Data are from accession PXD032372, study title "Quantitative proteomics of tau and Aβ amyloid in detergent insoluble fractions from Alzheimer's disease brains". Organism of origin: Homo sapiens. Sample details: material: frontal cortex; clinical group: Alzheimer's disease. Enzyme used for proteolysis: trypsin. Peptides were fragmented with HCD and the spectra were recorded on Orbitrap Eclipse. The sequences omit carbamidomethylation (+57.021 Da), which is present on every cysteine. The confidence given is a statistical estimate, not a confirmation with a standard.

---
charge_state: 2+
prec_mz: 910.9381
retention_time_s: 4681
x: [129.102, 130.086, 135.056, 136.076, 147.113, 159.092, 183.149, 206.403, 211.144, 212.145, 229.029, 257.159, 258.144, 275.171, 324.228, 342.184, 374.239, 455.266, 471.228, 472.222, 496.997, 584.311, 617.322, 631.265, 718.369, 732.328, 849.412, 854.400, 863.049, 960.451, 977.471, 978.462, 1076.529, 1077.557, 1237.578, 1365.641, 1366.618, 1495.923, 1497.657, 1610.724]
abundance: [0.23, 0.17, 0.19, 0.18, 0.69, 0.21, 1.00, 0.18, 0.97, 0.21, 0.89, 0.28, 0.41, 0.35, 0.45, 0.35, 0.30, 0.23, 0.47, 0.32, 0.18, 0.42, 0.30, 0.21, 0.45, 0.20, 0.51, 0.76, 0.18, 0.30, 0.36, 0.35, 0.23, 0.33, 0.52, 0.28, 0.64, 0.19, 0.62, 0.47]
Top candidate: LPLMECVQ(deam)MTQDVQK [fair, 70%] or another sequence or form [speculative, 30%]
Observed mass: 1819.862 Da
Fragment assignments: 129.102 = y1-H2O+, 130.086 = y1-NH3+, 147.113 = y1+, 183.149 = a2+, 211.144 = b2+, 212.145 = b2+ isotope, 257.159 = y2-H2O+, 258.144 = y2-NH3+, 275.171 = y2+, 324.228 = b3+, 342.184 = PLM internal, 374.239 = y3+, 455.266 = b4+, 471.228 = PLME internal, 584.311 = b5+, 617.322 = y5+, 718.369 = y6+, 849.412 = y7+, 854.400 = y14++, 960.451 = y8-H2O+, 978.462 = y8+, 1237.578 = y10+, 1366.618 = y11+, 1497.657 = y12+, 1610.724 = y13+